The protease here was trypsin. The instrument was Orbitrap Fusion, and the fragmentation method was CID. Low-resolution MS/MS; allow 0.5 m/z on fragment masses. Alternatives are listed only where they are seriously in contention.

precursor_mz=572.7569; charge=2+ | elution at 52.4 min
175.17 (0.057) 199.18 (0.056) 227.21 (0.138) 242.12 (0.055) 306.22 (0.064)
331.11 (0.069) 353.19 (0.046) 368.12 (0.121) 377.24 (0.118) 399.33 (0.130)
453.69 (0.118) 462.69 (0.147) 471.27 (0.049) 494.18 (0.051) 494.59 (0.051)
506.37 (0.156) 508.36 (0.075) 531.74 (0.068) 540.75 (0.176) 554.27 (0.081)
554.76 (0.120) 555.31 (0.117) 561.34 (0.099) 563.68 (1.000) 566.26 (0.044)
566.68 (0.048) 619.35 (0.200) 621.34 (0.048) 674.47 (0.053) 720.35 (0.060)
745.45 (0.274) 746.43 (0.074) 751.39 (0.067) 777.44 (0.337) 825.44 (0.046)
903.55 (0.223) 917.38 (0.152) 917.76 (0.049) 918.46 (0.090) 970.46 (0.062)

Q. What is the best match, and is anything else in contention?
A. YGM[+15.9949]GTLEAMR (confidence 0.99)

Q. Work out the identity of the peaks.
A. y(1) = 175.17, y(2) = 306.22, b(3) = 368.12, y(3) = 377.24, y(8)++ = 462.69, y(4) = 506.37, b(5)-H2O = 508.36, p-H2O++ = 563.68, y(5) = 619.35, b(6)-H2O = 621.34, y(6) = 720.35, y(7) = 777.44, b(9) = 970.46